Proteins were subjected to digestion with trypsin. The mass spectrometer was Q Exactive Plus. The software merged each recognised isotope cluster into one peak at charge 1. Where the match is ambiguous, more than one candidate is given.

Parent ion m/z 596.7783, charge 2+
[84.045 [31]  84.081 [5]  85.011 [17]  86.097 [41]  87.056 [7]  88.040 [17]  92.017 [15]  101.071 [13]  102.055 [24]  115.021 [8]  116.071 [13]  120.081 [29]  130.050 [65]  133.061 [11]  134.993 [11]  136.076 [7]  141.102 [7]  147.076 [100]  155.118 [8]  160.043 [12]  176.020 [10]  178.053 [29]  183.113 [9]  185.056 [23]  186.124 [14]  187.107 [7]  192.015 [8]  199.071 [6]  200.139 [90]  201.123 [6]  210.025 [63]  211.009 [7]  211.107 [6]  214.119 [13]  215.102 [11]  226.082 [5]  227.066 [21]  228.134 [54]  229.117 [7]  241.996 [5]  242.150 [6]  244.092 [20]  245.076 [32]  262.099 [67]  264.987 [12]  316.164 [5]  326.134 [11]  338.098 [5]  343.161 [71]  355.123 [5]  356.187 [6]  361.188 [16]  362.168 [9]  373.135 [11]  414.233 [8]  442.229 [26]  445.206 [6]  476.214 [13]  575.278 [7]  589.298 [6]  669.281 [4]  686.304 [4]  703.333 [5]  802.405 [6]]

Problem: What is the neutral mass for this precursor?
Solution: 1191.542 Da, obtained as 2 × (m/z − 1.00728).

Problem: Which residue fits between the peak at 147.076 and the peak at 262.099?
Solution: With a residue mass of 115.027, aspartate (D) matches the gap of 115.023.

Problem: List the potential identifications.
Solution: NIDVFNVEDQ (99%)

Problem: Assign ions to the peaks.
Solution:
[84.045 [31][imm(E-18)]  84.081 [5][?]  85.011 [17][?]  86.097 [41][imm(L/I)]  87.056 [7][a1]  88.040 [17][imm(D)]  92.017 [15][?]  101.071 [13][imm(Q)]  102.055 [24][imm(E)]  115.021 [8][?]  116.071 [13][?]  120.081 [29][imm(F)]  130.050 [65][y1-17]  133.061 [11][?]  134.993 [11][?]  136.076 [7][?]  141.102 [7][?]  147.076 [100][y1]  155.118 [8][?]  160.043 [12][?]  176.020 [10][?]  178.053 [29][?]  183.113 [9][?]  185.056 [23][?]  186.124 [14][int(NV-28)]  187.107 [7][int(DV-28)]  192.015 [8][?]  199.071 [6][?]  200.139 [90][a2]  201.123 [6][int(ID-28)]  210.025 [63][?]  211.009 [7][?]  211.107 [6][b2-17]  214.119 [13][int(NV)]  215.102 [11][int(DV)]  226.082 [5][?]  227.066 [21][?]  228.134 [54][b2]  229.117 [7][int(ID)]  241.996 [5][?]  242.150 [6][?]  244.092 [20][y2-18]  245.076 [32][y2-17]  262.099 [67][y2]  264.987 [12][?]  316.164 [5][?]  326.134 [11][b3-17]  338.098 [5][?]  343.161 [71][b3]  355.123 [5][?]  356.187 [6][?]  361.188 [16][int(VFN)]  362.168 [9][int(DVF)]  373.135 [11][y3-18]  414.233 [8][a4]  442.229 [26][b4]  445.206 [6][?]  476.214 [13][int(DVFN)]  575.278 [7][?]  589.298 [6][b5]  669.281 [4][?]  686.304 [4][?]  703.333 [5][b6]  802.405 [6][b7]]

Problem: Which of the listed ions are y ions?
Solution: y1 and y2.

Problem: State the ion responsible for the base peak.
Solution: Ion y1 is the peak at m/z 147.076: the last residue (Q), charge 1+.